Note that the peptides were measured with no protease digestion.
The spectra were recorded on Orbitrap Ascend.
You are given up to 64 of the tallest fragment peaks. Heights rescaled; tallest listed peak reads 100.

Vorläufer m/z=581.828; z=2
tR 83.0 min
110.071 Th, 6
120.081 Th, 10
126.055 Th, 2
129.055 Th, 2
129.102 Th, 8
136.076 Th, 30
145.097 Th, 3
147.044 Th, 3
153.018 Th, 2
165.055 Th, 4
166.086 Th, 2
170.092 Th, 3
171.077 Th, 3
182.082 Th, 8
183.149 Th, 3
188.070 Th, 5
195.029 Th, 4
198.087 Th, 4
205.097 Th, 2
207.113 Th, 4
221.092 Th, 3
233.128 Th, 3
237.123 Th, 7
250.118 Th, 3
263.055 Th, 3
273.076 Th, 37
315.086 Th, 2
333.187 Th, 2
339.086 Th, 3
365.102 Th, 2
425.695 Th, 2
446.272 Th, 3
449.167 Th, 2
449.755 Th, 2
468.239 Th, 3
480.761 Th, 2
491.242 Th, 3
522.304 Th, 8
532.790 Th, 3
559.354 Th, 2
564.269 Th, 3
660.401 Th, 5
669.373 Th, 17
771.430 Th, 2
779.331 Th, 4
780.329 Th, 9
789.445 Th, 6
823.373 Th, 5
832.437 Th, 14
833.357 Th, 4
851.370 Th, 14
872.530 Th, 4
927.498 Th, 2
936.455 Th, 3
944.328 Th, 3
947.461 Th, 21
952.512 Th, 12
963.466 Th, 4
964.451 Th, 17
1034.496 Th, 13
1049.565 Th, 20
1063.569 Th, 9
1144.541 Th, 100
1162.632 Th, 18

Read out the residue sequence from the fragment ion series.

For the precursor at m/z 581.828 in charge state 2+, the neutral mass is 1161.641 Da.

The y series goes from the C-terminus, and its starting value is water plus a proton (19.018):
y(n) 333.187: +314.169 = a gap (could be K + W, in either order)
y(n) 446.272: +113.085 = L/I
y(n) 559.354: +113.082 = L/I
y(n) 660.401: +101.047 = T
y(n) 789.445: +129.044 = E
y(n) 952.512: +163.067 = Y
y(n) 1049.565: +97.053 = P
Subtracting the last y ion from MH+: 113.08 = L/I

These steps get as far as LPYETLL(314.169 Da), leaving the gaps open. L = Leu or Ile.

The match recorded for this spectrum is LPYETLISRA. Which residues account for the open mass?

314.169: SRA, 314.170 by calculation
Calculated mass 1161.639 Da; observed 1161.641 Da.

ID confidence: secure, 99%
Assignments: imm(Y) = 136.076, a2 = 183.149, y3 = 333.187, y4 = 446.272, y8-NH3++ = 468.239, y5 = 559.354, y6 = 660.401, y7-H2O = 771.430, y7 = 789.445, y8 = 952.512, y9 = 1049.565
Further peaks fit a co-eluting peptide: QSDYFRALY (2+), giving y1 = 182.082, y4 = 522.304, y5 = 669.373, y6 = 832.437, y7 = 947.461, y8 = 1034.496